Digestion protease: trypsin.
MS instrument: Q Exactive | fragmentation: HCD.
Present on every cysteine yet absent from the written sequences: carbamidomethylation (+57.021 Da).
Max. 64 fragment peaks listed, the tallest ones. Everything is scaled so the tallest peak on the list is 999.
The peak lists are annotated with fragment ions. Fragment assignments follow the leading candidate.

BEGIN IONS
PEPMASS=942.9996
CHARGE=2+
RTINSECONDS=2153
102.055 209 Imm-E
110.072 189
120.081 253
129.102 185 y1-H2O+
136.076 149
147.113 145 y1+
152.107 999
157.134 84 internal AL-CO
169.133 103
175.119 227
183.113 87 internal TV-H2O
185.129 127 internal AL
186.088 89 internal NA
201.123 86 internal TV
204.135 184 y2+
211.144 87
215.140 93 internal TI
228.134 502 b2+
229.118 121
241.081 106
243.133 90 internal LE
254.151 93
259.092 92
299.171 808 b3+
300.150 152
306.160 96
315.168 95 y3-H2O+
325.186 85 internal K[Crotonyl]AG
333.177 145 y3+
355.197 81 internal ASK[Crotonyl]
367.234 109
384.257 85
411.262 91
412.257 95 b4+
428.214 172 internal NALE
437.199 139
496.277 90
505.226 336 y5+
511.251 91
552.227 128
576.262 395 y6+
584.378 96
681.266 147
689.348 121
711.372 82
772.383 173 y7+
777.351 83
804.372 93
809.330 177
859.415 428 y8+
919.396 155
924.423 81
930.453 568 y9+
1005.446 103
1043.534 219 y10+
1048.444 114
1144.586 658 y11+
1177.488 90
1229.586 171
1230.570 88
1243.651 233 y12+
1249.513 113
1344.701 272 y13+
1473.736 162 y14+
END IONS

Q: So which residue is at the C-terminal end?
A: The residue is lysine (K).

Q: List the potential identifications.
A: INALETVTIASK[Crotonyl]AGDEGK - 99%

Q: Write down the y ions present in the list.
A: y1, y2, y3, y5, y6, y7, y8, y9, y10, y11, y12, y13 and y14.